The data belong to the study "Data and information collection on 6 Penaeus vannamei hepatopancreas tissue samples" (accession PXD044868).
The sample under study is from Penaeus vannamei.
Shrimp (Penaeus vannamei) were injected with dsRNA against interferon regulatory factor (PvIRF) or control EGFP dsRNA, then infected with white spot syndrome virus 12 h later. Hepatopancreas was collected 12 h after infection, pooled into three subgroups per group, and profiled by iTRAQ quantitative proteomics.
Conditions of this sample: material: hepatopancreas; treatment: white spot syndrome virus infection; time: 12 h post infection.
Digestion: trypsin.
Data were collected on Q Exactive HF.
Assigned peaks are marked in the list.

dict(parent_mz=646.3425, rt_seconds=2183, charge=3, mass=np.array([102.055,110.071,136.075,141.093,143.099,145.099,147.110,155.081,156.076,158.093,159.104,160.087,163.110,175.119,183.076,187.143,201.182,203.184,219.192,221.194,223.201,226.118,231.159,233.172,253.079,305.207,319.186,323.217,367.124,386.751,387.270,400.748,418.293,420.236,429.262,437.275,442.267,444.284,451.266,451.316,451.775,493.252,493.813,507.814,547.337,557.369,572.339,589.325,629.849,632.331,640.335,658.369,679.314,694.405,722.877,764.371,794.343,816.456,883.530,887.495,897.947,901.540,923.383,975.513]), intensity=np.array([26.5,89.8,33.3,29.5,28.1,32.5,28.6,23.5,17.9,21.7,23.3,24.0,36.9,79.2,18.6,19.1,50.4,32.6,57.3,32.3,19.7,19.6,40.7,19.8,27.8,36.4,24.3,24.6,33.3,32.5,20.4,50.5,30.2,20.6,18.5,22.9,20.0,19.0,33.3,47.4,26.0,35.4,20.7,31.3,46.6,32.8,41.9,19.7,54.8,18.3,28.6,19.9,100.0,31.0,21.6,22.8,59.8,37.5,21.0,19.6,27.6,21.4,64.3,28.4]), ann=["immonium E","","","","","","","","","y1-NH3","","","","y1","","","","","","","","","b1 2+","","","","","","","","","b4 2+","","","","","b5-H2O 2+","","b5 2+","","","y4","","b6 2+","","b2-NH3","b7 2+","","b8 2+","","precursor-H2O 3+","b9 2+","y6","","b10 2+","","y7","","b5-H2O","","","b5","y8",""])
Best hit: [+304.2054]-RLPETIEDGENFGR
How sure: very high, 99%
Molecular formula: C76[13C]7H133N24[15N]O28
Error: +5.1 ppm
Intensity explained: 38%
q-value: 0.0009
Measured neutral mass: 1936.006 Da